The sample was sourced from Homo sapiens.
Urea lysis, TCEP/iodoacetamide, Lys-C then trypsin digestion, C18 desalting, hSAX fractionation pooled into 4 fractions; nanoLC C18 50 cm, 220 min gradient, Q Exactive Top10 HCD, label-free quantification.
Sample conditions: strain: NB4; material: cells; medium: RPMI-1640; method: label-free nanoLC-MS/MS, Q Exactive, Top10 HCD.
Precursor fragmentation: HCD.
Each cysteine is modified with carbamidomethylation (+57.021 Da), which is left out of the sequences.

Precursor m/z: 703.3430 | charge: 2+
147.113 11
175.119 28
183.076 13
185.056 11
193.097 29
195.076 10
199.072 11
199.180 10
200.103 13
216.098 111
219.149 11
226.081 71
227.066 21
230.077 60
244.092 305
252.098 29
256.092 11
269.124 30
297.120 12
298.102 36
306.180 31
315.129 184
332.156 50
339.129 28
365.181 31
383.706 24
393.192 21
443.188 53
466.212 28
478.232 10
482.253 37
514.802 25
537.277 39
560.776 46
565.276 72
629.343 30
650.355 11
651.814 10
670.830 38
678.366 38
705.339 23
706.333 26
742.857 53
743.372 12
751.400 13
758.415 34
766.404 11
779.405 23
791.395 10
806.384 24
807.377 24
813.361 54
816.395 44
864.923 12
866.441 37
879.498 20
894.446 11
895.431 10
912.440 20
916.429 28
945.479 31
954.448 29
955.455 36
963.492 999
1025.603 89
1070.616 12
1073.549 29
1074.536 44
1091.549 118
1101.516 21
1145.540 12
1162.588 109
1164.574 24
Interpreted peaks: 175.119 -> y1 +R, 393.192 -> y3 +SM, 565.276 -> y5 +AT, 678.366 -> y6 +I, 779.405 -> y7 +T, 866.441 -> y8 +S, 963.492 -> y9 +P, 482.253 -> y9²⁺, 1091.549 -> y10 +Q, 1162.588 -> y11 +A, 244.092 -> b2 +NE, 315.129 -> b3 +A, 443.188 -> b4 +Q, 912.440 -> b9, 945.479 -> y9-H2O, 1073.549 -> y10-H2O, 537.277 -> y10-H2O²⁺, 226.081 -> b2-H2O, 227.066 -> b2-NH3, 297.120 -> b3-H2O, 298.102 -> b3-NH3, 216.098 -> a2, 200.103 -> internal-AQ
Putative peptide: NEAQPSTIATSMR (very strong)
Modified residues: none; Elemental formula: C56H96N18O22S; Protein: Eukaryotic translation initiation factor 6 (EIF6, P56537); Location: 225-237